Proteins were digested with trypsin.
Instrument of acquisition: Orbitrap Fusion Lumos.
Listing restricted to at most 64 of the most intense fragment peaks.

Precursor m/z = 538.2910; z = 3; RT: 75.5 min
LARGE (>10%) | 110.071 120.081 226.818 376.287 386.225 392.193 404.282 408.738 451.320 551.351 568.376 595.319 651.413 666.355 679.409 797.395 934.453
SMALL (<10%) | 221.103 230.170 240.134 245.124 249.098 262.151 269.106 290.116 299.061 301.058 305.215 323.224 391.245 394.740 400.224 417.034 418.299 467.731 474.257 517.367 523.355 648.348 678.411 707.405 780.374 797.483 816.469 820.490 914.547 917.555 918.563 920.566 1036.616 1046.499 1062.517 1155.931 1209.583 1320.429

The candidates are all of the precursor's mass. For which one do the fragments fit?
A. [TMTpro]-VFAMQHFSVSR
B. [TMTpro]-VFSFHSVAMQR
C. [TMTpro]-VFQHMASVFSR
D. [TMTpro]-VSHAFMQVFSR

Candidate C. b and y ions with a match: 6 for A, 4 for B, 14 for C and 3 for D.

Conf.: 99%
Fragment assignments:
262.151 y2
595.319 y5
666.355 y6
797.395 y7
934.453 y8
467.731 y8++
1062.517 y9
1209.583 y10
404.282 b1
551.351 b2
679.409 b3
816.469 b4
408.738 b4++
474.257 b5++
245.124 y2-NH3
392.193 y3-NH3
648.348 y6-H2O
780.374 y7-NH3
400.224 b4-NH3++
376.287 a1
523.355 a2
651.413 a3
269.106 HM internal
290.116 MAS internal
110.071 Imm-H
120.081 Imm-F
305.215 intact tag